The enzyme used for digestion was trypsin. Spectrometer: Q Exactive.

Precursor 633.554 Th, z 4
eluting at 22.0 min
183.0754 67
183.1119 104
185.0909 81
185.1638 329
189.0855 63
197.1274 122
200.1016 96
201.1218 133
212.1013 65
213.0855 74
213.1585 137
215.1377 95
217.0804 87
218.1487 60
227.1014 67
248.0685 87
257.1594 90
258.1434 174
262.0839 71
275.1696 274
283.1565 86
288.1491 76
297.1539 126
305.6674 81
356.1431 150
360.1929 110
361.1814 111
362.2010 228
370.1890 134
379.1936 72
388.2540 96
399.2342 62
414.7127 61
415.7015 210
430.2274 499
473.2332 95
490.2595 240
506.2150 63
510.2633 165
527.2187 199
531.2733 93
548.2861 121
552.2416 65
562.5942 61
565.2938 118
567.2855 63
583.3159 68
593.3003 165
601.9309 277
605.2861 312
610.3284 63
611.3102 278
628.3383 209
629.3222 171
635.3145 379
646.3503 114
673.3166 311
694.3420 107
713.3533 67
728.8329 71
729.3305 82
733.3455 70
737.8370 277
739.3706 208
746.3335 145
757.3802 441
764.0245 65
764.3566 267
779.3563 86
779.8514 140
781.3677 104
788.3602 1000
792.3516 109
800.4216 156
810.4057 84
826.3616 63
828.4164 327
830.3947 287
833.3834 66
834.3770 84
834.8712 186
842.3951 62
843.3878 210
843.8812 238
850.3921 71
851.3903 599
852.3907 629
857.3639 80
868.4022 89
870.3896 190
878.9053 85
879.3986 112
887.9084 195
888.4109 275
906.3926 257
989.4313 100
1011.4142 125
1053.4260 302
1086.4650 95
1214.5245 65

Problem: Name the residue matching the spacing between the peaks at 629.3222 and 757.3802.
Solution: The distance between the peaks is 128.0580, which fits the residue mass of glutamine (Q), 128.0586.

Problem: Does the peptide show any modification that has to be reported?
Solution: Negative.

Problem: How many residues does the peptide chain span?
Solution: Residue count: 22.

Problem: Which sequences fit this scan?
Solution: ELRETQAQTETREEPQDQSGAK - confident

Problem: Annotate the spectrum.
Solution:
m/z 218.1487: y2
m/z 275.1696: y3
m/z 362.2010: y4
m/z 490.2595: y5
m/z 605.2861: y6
m/z 733.3455: y7
m/z 830.3947: y8
m/z 415.7015: y8++
m/z 673.3166: y12++
m/z 737.8370: y13++
m/z 788.3602: y14++
m/z 852.3907: y15++
m/z 887.9084: y16++
m/z 399.2342: b3
m/z 629.3222: b5
m/z 757.3802: b6
m/z 379.1936: b6++
m/z 828.4164: b7
m/z 414.7127: b7++
m/z 201.1218: y2-NH3
m/z 257.1594: y3-H2O
m/z 258.1434: y3-NH3
m/z 473.2332: y5-NH3
m/z 728.8329: y13-H2O++
m/z 729.3305: y13-NH3++
m/z 779.3563: y14-H2O++
m/z 779.8514: y14-NH3++
m/z 843.3878: y15-H2O++
m/z 843.8812: y15-NH3++
m/z 878.9053: y16-H2O++
m/z 879.3986: y16-NH3++
m/z 510.2633: b4-H2O
m/z 611.3102: b5-H2O
m/z 739.3706: b6-H2O
m/z 370.1890: b6-H2O++
m/z 810.4057: b7-H2O
m/z 713.3533: b12-H2O++
m/z 842.3951: b14-H2O++
m/z 215.1377: a2
m/z 800.4216: a7
m/z 200.1016: int. QA
m/z 227.1014: int. EP
m/z 356.1431: int. EEP
m/z 888.4109: y16++ isotope

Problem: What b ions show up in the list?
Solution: b3, b5, b6 and b7.